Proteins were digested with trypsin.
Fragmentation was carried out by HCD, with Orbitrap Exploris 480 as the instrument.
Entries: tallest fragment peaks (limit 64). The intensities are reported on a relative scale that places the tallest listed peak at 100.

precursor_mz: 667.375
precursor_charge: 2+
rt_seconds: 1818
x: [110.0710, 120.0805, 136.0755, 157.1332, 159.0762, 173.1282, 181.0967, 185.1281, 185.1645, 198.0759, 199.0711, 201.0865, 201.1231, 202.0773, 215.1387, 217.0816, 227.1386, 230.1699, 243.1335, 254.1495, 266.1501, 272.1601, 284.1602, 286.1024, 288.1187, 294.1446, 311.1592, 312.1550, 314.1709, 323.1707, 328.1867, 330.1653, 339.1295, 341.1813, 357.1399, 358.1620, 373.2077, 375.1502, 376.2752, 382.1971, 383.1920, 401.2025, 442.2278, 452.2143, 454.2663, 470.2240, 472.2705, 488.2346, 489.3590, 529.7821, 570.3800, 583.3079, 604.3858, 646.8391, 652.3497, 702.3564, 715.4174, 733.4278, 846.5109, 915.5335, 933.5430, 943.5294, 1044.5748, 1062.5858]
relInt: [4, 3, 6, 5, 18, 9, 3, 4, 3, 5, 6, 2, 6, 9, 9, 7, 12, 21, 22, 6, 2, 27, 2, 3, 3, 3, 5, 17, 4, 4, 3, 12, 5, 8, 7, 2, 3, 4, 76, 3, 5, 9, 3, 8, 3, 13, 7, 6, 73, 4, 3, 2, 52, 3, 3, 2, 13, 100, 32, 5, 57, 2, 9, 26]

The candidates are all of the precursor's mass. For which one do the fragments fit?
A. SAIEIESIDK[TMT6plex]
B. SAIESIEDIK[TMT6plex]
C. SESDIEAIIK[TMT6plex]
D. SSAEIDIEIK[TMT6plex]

Option: B; peptide: SAIESIEDIK[TMT6plex]. Per candidate, the matched b and y ions number 7 for A, 11 for B, 3 for C and 5 for D.

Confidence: 99%
Matched peaks:
157.13	int AI-CO
159.08	b2
173.13	int SI-CO
185.13	int AI
199.07	int ES-H2O
201.12	int SI
215.14	int IE-CO
217.08	int ES
230.17	cleaved tag
243.13	int IE
254.15	b3-H2O
272.16	b3
312.16	int IES-H2O
314.17	int AIE
330.17	int IES
358.16	int IED
373.21	a4
376.28	y1
383.19	b4-H2O
401.20	b4
470.22	b5-H2O
488.23	b5
489.36	y2
583.31	b6-H2O
604.39	y3
715.42	y4-H2O
733.43	y4
846.51	y5
915.53	y6-H2O
933.54	y6
1044.57	y7-H2O
1062.59	y7